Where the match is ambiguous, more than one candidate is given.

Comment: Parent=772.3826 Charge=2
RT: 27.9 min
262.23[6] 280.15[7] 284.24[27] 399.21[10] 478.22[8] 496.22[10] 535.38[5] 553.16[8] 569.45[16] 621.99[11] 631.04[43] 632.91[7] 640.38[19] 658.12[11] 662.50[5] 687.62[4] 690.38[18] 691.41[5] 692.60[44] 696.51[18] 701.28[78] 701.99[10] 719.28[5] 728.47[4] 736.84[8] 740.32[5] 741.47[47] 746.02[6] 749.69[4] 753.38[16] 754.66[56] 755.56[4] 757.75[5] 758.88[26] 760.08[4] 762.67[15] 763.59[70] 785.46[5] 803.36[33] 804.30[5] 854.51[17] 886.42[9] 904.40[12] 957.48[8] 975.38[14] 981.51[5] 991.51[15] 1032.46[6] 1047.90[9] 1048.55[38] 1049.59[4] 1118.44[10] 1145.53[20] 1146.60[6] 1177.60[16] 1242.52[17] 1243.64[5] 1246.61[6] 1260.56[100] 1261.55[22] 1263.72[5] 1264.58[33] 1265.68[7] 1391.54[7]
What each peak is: 284.24 [y2+ +MK[Label:13C(6)]] | 399.21 [y3+ +D] | 569.45 [y5+ +GL] | 640.38 [y6+ +A] | 741.47 [y7+ +T] | 854.51 [y8+ +I] | 991.51 [y9+ +H] | 1048.55 [y10+ +G] | 1177.60 [y11+ +E] | 1264.58 [y12+ +S] | 632.91 [y12++] | 701.28 [y13++ +H] | 736.84 [y14++ +A] | 280.15 [b3+ +AAH] | 496.22 [b5+ +SE] | 553.16 [b6+ +G] | 690.38 [b7+ +H] | 803.36 [b8+ +I] | 904.40 [b9+ +T] | 975.38 [b10+ +A] | 1032.46 [b11+ +G] | 1145.53 [b12+ +L] | 1260.56 [b13+ +D] | 631.04 [b13++] | 1391.54 [b14+ +M] | 696.51 [b14++] | 1246.61 [y12-H2O+] | 262.23 [b3-H2O+] | 478.22 [b5-H2O+] | 785.46 [b8-H2O+] | 886.42 [b9-H2O+] | 957.48 [b10-H2O+] | 1242.52 [b13-H2O+] | 763.59 [precursor-H2O++] | 691.41 [b7+ 13C] | 804.30 [b8+ 13C] | 1049.59 [y10+ 13C] | 1146.60 [b12+ 13C] | 1243.64 [b13-H2O+ 13C] | 1261.55 [b13+ 13C] | 1265.68 [y12+ 13C]
Plausible peptides:
#1 AAHSEGHITAGLDMK[Label:13C(6)] 0.99
Mods: a heavy SILAC label on K15; Molecular formula: C58[13C]6H104N20O22S; Precursor error: -3.2 ppm; Share of listed intensity explained: 75%; Protein match: T-complex protein 1 subunit beta (Cct2, P80314); Location: 467-481; Organism: Mus musculus; Neutral mass: 1542.751 Da

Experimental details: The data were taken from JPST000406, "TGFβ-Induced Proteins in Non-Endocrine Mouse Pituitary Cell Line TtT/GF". The sample was sourced from Mus musculus. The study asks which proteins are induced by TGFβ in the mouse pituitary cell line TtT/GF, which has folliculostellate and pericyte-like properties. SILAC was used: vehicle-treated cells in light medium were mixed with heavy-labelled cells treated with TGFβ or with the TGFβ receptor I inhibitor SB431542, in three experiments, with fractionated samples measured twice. Recorded for this sample: strain: TtT/GF; material: cultured cells; silac mix: vehicle (light) and TGFβ (heavy); fraction: fraction 12. Protease for the digest: trypsin. Which instrument? LTQ Orbitrap. Fragment masses are of low resolution, good to about 0.5 m/z.